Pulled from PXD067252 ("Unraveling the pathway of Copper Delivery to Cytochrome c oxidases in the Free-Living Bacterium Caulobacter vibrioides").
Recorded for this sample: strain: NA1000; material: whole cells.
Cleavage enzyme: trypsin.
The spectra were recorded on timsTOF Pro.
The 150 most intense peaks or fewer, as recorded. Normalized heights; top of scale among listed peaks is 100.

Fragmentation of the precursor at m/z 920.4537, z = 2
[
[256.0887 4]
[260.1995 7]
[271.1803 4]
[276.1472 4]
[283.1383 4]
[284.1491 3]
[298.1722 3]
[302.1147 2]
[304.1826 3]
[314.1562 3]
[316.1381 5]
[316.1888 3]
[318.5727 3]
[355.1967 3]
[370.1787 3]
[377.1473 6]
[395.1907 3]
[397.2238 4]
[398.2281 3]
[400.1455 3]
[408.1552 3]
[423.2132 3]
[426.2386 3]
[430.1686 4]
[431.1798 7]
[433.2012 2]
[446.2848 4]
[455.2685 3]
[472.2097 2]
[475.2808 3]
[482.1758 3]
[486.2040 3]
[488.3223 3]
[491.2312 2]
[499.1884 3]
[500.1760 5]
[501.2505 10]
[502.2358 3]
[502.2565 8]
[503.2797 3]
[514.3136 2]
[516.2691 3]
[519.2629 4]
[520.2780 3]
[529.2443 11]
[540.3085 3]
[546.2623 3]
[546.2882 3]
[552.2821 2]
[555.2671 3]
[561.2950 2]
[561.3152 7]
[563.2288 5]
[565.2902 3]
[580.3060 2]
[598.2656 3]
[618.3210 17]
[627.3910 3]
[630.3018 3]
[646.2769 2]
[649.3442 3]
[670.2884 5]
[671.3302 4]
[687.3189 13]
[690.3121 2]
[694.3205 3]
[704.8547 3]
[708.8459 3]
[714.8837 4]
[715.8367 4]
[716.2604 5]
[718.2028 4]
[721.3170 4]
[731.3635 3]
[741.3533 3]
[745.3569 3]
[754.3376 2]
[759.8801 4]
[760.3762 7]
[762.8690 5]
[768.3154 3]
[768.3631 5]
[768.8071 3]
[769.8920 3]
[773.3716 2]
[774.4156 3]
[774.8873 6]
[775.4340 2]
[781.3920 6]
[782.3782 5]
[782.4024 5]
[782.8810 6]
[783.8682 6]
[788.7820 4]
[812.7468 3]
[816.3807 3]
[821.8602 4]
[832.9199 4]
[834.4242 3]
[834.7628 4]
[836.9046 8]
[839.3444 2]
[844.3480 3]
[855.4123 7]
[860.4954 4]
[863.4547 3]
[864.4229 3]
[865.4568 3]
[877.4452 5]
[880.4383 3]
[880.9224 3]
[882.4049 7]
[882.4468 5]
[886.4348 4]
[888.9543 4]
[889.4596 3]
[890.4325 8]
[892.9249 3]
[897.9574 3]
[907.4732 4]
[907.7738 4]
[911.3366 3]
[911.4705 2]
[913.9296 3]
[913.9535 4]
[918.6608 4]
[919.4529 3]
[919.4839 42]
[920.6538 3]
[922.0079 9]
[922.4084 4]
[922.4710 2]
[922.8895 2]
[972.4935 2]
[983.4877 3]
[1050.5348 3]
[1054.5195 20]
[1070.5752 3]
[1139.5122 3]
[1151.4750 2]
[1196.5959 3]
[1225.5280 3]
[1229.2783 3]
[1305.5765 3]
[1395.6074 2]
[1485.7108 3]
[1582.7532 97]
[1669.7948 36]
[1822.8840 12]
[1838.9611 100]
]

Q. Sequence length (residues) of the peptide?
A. The peptide has 17 residues.

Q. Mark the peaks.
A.
1582.7532	y14
1669.7948	y15
1054.5195	y9
618.3210	y5
687.3189	b7
529.2443	int PANM[Oxidation]V
260.1995	y2
561.3152	y4
781.3920	y6
782.8810	y14-H2O 2+
782.4024	y6 M+1
882.4468	y7
670.2884	b7-NH3
768.3631	b8-H2O
519.2629	y9-NH3 2+
446.2848	y3
864.4229	y7-H2O
355.1967	b4
1485.7108	y13
426.2386	b5
983.4877	y8

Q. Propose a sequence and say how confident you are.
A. AVSPANM[Oxidation]VATTYGDWLK
Est. probability: 0.99